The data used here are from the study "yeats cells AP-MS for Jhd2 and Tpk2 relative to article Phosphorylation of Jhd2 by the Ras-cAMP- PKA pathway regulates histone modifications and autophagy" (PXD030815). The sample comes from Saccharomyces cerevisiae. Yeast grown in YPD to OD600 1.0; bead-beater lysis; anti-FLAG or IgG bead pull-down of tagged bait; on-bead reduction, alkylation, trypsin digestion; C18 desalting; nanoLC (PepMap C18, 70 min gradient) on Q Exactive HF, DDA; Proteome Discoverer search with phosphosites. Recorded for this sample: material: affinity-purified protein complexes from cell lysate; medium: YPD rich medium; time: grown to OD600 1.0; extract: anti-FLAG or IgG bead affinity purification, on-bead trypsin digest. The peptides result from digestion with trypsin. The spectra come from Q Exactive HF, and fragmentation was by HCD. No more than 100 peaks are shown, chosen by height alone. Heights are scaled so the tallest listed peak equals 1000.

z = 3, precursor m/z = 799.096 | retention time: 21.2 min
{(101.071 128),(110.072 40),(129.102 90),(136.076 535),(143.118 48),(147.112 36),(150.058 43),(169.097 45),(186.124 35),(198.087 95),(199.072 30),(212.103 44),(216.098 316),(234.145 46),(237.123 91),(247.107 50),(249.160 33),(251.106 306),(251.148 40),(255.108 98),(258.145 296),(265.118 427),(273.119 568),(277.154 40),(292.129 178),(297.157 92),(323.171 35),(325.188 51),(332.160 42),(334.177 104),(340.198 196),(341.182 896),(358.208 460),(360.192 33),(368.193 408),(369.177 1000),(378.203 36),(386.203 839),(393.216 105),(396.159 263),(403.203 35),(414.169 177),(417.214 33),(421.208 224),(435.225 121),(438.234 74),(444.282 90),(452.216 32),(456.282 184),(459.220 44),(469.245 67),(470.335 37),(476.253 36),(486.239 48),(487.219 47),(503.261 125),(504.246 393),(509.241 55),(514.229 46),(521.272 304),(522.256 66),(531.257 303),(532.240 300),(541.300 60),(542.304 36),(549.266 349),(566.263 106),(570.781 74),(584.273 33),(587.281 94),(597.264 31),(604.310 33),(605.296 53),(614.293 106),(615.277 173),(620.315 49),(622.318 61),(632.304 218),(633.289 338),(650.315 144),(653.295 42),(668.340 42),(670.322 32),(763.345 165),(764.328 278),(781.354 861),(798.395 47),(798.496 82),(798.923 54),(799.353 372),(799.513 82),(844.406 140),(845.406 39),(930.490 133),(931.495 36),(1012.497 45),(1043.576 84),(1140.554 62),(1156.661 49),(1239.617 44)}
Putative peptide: KAVEESAEPAQVILGEDGKPLSK
Match probability: 80%
Neutral mass: 2394.266 Da
Fragment annotation:
ion	m/z
Q immonium	101.071
y1-H2O	129.102
y1	147.112
y2	234.145
y4	444.282
b11^2	570.781
b12^2	620.315
b13-NH3^2	668.340
b8	844.406
b8+i	845.406
y9	930.490
y9+i	931.495
b10	1012.497
y10	1043.576
b11	1140.554
y11	1156.661
b12	1239.617